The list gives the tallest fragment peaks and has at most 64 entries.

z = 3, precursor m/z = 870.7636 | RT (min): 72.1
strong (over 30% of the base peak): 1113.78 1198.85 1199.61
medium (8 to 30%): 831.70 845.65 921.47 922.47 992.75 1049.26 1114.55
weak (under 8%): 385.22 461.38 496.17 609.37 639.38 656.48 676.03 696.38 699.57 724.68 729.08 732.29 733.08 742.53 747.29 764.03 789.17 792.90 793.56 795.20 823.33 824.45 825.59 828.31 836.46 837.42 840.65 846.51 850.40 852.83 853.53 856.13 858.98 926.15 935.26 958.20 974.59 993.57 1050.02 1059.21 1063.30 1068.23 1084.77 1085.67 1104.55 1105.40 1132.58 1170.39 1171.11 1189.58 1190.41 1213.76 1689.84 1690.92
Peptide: TLGLELDEYLLHEYPQGYSVDR, almost certain, 99%
Modified residues: none; Monoisotopic mass: 2609.2649 Da; Precursor mass error: +1.5 ppm; Share of listed intensity explained: 70%; Backbone bonds with an ion: 14 of 21; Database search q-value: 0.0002; Neutral mass: 2609.269 Da
Annotation:
ion	m/z
y6+	696.38
y7+	824.45
y8+	921.47
y8++	461.38
y9+	1084.77
y11++	676.03
y12++	732.29
y13++	789.17
y15++	935.26
y16++	992.75
y17++	1049.26
y18++	1113.78
y19++	1170.39
y20++	1198.85
b13++	764.03
b14+	1689.84
b14++	845.65
b18++	1068.23
b8-H2O+	853.53
b14-H2O++	836.46
b18-H2O++	1059.21
y7+ 13C	825.59
y8+ 13C	922.47
y9+ 13C	1085.67
b14+ 13C	1690.92

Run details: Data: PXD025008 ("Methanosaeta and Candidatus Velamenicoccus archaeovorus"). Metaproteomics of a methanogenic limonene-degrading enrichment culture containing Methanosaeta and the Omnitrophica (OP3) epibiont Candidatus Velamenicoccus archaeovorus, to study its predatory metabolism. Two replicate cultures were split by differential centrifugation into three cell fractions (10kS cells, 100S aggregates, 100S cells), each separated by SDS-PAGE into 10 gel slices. The sample: run type: fraction series; organism: Methanosaeta and Candidatus Velamenicoccus archaeovorus (enrichment culture); material: cells; medium: methanogenic medium with limonene as carbon source; extract: 10 000 S pellet (10kS cells); fraction: gel slice 02. The enzyme used for digestion was trypsin. Tandem mass spectra were obtained on LTQ Orbitrap Velos by means of CID fragmentation. The fragment scans are low resolution (about ±0.5 m/z).